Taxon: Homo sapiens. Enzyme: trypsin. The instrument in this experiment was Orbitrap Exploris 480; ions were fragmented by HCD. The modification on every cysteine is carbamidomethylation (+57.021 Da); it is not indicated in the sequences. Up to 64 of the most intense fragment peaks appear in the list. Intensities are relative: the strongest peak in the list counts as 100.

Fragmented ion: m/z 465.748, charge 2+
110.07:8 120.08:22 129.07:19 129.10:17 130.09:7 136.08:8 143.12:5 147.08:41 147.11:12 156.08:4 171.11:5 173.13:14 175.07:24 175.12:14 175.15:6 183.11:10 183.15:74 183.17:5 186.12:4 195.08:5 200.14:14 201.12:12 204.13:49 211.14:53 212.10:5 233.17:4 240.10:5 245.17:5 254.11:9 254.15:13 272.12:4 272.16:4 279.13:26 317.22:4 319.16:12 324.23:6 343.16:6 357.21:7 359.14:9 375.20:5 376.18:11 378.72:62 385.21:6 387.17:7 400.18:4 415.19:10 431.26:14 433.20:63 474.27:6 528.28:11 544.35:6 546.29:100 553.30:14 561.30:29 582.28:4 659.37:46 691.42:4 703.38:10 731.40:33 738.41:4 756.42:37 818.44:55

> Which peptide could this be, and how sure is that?
SSPLLGGN[Deamidated]GK - firm, 99%

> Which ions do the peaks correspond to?
546.29 y6
183.15 internal PL-CO
433.20 y5
378.72 y8^2
211.14 internal PL
204.13 y2
659.37 y7
147.08 a2
756.42 y8
175.07 b2
129.10 y1-H2O
553.30 internal PLLGGN[Deamidated]
319.16 y3
147.11 y1
376.18 y4
254.11 b3-H2O
130.09 y1-NH3
357.21 a4
385.21 b4
324.23 internal PLL
343.16 internal LGGN[Deamidated]
171.11 internal LG
143.12 internal LG-CO
186.12 y2-H2O
272.12 b3

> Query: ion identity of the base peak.
Peak m/z 546.29 -> y6: the last 6 residues (LGGNGK), charge 1+.

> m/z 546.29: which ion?
The ion observed at m/z 546.29 is y6. It represents the last 6 residues (LGGNGK), charge 1+.

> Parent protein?
Keratin, type I cytoskeletal 23 (KRT23, Q9C075), residues 64 to 73.